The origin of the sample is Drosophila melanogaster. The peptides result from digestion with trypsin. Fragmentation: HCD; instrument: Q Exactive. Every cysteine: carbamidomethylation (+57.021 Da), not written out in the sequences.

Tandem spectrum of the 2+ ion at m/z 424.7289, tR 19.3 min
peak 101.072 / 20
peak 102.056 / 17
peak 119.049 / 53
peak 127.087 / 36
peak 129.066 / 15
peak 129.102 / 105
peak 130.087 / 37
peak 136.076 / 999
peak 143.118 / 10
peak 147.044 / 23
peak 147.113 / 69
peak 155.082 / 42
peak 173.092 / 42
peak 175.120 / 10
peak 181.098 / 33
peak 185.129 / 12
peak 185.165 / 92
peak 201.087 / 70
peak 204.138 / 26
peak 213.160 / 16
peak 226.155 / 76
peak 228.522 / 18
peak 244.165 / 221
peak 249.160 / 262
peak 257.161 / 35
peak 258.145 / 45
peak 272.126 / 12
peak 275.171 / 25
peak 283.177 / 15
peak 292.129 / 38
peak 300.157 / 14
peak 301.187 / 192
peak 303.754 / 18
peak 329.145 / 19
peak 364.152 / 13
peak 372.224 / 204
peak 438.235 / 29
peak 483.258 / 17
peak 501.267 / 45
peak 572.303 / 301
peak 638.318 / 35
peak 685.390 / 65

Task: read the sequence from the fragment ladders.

The precursor is at m/z 424.7289, its charge is 2+, and its neutral mass is 847.443 Da.

y series, read from the C-terminus, beginning at water plus a proton (19.018):
y1 147.113: +128.095 = K
y2 244.165: +97.052 = P
y3 301.187: +57.022 = G
y4 372.224: +71.037 = A
y5 501.267: +129.043 = E
y6 572.303: +71.036 = A
y7 685.390: +113.087 = L/I
End of the y ladder to MH+: 163.06 = Y

Calculated mass 847.444 Da; matched peptide YIAEAGPK. The mass differences alone cannot distinguish L from I.

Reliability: firm
Peaks accounted for: 147.113 y1; 244.165 y2; 301.187 y3; 372.224 y4; 501.267 y5; 572.303 y6; 685.390 y7; 129.102 y1-H2O; 130.087 y1-NH3; 226.155 y2-H2O; 283.177 y3-H2O; 483.258 y5-H2O; 249.160 a2; 101.072 AG-CO internal; 127.087 GP-CO internal; 129.066 AG internal; 155.082 GP internal; 173.092 AE-CO internal; 185.129 IA internal; 201.087 AE internal; 272.126 AEA internal; 329.145 AEAG internal; 102.056 Imm-E; 136.076 Imm-Y